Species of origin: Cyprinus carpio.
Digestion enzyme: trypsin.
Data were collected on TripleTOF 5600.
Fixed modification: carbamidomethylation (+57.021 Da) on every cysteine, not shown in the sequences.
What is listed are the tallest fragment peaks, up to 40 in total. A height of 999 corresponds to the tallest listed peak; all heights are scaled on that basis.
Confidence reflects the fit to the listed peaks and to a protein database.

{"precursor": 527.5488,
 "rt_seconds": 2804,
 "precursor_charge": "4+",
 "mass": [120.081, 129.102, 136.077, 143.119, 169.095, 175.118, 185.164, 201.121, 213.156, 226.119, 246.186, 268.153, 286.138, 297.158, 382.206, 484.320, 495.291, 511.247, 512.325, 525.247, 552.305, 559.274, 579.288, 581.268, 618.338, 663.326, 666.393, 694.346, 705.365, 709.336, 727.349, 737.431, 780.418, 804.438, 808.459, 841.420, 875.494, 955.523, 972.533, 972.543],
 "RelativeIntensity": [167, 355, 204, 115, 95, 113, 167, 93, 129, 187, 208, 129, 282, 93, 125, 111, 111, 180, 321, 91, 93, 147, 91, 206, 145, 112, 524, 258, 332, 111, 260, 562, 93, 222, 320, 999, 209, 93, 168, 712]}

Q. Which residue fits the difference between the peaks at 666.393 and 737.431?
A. Taking the difference yields 71.038, in agreement with alanine (A), residue mass 71.037.

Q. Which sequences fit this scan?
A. KGVNLPGAAVDLPAVSEKDVK (99%)

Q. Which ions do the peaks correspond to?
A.
246.186 → y2
618.338 → y5
705.365 → y6
804.438 → y7
875.494 → y8
972.533 → y9
512.325 → b5
666.393 → b7
737.431 → b8
808.459 → b9
129.102 → y1-H2O
955.523 → y9-NH3
169.095 → b2-NH3
382.206 → b4-NH3
495.291 → b5-NH3
484.320 → a5
226.119 → int(PGA)
286.138 → int(AVD)
297.158 → int(PGAA)
511.247 → int(PGAAVD)

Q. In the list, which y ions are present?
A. y2, y5, y6, y7, y8 and y9.

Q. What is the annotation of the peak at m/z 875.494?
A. The peak at m/z 875.494 is assigned to y8, which represents the last 8 residues (AVSEKDVK), charge 1+.

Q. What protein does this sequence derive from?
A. Pyruvate kinase (A0A8C2FUN7), residues 299 to 319; number of other genes with the same peptide: 45.

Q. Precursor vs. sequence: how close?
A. Since the calculated m/z is 527.5494, the error works out to -1.1 ppm.